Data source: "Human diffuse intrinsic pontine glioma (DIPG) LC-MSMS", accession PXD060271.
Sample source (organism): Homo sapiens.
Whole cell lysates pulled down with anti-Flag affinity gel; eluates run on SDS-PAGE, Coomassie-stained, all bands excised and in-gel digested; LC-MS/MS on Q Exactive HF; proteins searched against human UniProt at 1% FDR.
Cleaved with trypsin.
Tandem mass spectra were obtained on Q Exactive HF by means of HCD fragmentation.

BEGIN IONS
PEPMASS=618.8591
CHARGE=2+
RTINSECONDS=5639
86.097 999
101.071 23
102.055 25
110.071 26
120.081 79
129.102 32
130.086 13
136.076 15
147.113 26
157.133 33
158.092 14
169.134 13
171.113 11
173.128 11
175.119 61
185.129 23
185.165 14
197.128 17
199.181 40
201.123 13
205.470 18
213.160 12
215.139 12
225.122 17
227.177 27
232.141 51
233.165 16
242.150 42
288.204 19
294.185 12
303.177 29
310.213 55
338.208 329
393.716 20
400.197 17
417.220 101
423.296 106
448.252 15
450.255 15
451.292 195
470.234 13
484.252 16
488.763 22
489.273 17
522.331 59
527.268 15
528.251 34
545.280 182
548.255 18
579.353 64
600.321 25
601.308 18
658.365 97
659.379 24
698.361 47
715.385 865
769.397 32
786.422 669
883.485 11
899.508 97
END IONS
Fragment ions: y1 175.119 | y2 303.177 | y4 545.280 | y5 658.365 | y6 786.422 | y6²⁺ 393.716 | y7 899.508 | y7²⁺ 450.255 | b2 225.122 | b3 338.208 | b4 451.292 | b5 579.353 | y1-NH3 158.092 | y4-H2O 527.268 | y4-NH3 528.251 | y6-NH3 769.397 | a2 197.128 | a3 310.213 | a4 423.296 | internal-LL-CO 199.181 | internal-LL 227.177 | internal-LQ 242.150 | internal-QLNQ 484.252 | imm(L/I) 86.097 | imm(Q) 101.071
Rank 1: (pyro)-QLLLQLNQQR
Estimated confidence: 90%
Runners-up: (pyro)-QLLLQLQNQR - 10%
PTMs: cyclisation to pyroglutamate on the N-terminus; Monoisotopic mass: 1235.6986 Da; Precursor error: +4.1 ppm; Bond coverage: 7 of 9; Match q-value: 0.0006